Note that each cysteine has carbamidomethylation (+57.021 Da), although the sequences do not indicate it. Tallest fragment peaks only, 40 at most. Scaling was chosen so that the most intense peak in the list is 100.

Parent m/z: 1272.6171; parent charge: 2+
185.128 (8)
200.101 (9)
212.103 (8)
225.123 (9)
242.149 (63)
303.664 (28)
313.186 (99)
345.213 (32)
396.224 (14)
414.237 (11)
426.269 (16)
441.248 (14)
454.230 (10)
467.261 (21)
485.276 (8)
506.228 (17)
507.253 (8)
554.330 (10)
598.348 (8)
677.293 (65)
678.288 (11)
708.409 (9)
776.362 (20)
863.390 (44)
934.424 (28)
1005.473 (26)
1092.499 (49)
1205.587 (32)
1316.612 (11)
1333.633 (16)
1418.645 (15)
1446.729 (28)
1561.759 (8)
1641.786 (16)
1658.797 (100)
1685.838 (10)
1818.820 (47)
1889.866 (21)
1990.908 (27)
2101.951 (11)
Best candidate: IQALQTACPDLQLSAASVGN[+0.9840]CPTK
Assignment confidence: fairly confident, 95%
Modifications: deamidation on N20; Theoretical neutral mass: 2543.2360 Da; Precursor error: -6.4 ppm; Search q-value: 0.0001; Organism: Homo sapiens; Residues whose order the peaks leave open: I1-Q2, G19-C21, P22-K24
Peak assignments: y16 1658.797, b3 313.186, y6 677.293, b2 242.149, y11 1092.499, y17 1818.820, y8 863.390, y12 1205.587, y3 345.213, y9 934.424, y14 1446.729, y19 1990.908, y10 1005.473, y18 1889.866, y7 776.362, y13 1333.633, y16-NH3 1641.786, b4 426.269, int(QALQ) 441.248, int(ALQT) 414.237, y13-NH3 1316.612, y20-NH3 2101.951, b5 554.330, int(PDLQ) 454.230, int(QA) 200.101, b2-NH3 225.123, b7-H2O 708.409, int(AL) 185.128, y15 1561.759

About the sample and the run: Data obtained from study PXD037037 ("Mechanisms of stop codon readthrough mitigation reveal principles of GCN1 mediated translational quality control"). The study's record names Caenorhabditis elegans and Homo sapiens. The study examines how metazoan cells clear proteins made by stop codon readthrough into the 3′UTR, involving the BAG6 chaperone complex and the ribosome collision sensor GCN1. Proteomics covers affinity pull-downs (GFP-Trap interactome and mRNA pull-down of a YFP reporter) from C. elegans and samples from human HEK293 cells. Worm lysates were used for GFP-Trap or UV-crosslinked biotinylated-probe mRNA pull-down. Bound proteins were digested on-bead with the iST kit (trypsin) and measured label-free on a Q Exactive HF. Protein digestion was performed with trypsin. Measured on Q Exactive HF (HCD).